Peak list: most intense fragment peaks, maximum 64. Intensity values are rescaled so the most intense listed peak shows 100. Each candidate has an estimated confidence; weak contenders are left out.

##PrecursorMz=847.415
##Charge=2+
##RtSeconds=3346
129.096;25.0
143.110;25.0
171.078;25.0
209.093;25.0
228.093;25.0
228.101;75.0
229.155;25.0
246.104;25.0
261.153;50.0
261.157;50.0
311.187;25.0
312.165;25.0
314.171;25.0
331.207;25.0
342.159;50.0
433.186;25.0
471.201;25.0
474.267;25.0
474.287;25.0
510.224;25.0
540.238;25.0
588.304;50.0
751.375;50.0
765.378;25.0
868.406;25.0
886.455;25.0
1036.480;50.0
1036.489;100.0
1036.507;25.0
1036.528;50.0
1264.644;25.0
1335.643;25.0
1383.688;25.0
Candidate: STGIADLGNNYNNVNK
Probability correct: 90%
Modifications: none
Calculated monoisotopic mass: 1692.8067 Da
Bonds covered: 7 of 15
Specificity: one end was not made by the enzyme
What each peak is:
| m/z | ion |
|---|---|
| 228.10 | b3-H2O+ |
| 261.16 | y2+ |
| 588.30 | y5+ |
| 751.38 | y6+ |
| 1036.48 | y9+ |
| 171.08 | b2-H2O+ |
| 246.10 | b3+ |
| 474.27 | y4+ |
| 510.22 | y9-NH3++ |
| 1335.64 | y12+ |

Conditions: The biological material was derived from Chlamydomonas reinhardtii. The digest was prepared with trypsin. Which instrument? TripleTOF 5600.